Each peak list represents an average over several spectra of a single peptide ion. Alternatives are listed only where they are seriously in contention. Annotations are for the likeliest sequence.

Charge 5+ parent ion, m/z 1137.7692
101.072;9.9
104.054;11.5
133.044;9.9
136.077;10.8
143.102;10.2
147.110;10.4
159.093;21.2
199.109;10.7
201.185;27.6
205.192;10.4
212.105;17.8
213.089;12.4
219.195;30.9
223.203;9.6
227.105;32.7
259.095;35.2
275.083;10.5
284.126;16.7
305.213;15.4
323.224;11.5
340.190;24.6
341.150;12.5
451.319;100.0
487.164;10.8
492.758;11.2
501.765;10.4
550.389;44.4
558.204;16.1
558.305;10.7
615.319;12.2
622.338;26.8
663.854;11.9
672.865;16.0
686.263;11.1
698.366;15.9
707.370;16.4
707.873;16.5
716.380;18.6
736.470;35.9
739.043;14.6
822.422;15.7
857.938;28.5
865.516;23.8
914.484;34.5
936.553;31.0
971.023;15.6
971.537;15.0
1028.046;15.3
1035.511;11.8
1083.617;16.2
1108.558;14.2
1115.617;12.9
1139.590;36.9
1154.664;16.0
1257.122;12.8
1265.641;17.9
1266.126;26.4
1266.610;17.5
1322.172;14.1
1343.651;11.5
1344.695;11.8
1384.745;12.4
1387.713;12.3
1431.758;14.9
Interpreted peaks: y_1 451.319, y_2 550.389, y_3 736.470, y_4 865.516, y_5 936.553, y_6 1083.617, y_7 1154.664, y_9 1384.745, y_15^2 1035.511, b_6^2 501.765, b_7 1115.617, b_7^2 558.305, b_8^2 622.338, b_9 1344.695, b_9^2 672.865, b_10 1431.758, b_10^2 716.380, b_12^2 822.422, b_13^2 857.938, b_14^2 914.484, b_15^2 971.023, b_16^2 1028.046, b_22^2 1387.713, b_6-18^2 492.758, b_9-18^2 663.854, b_10-18^2 707.370, b_10-17^2 707.873, b_20-18^2 1265.641, b_20-17^2 1266.126, b_21-18^2 1322.172, internal PE-28 199.109, internal NP 212.105, internal PD 213.089, internal PE 227.105, internal NC[Carbamidomethyl] 275.083, internal PDA 284.126, internal PEL 340.190, internal NPE 341.150, internal PDC[Carbamidomethyl]N 487.164, internal PDC[Carbamidomethyl]NA 558.204, internal PELFGA 615.319, internal PDC[Carbamidomethyl]NAQ 686.263, imm Q 101.072, imm M 104.054, imm C(cam) 133.044, imm W 159.093, tag ion 305.213, b_15^2 iso1 971.537, b_20-17^2 iso1 1266.610
Sequence: [iTRAQ8plex]-TTHQETLQTSPDAILNC[Carbamidomethyl]MTTIIINPELFGAPDC[Carbamidomethyl]NAQTEAFAEWVK[iTRAQ8plex] - 0.90
Modifications: an iTRAQ 8-plex tag on the N-terminus, carbamidomethylation on C17, carbamidomethylation on C33 and an iTRAQ 8-plex tag on K45
Formula: C235[13C]14H391N63[15N]2O80S3
Calculated monoisotopic mass: 5683.8098 Da
Intensity explained: 78%
From protein: Hydroxycarboxylate dehydrogenase B (hcxB, P30178)

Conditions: The sample was obtained from Escherichia coli. Fragmentation was carried out by HCD.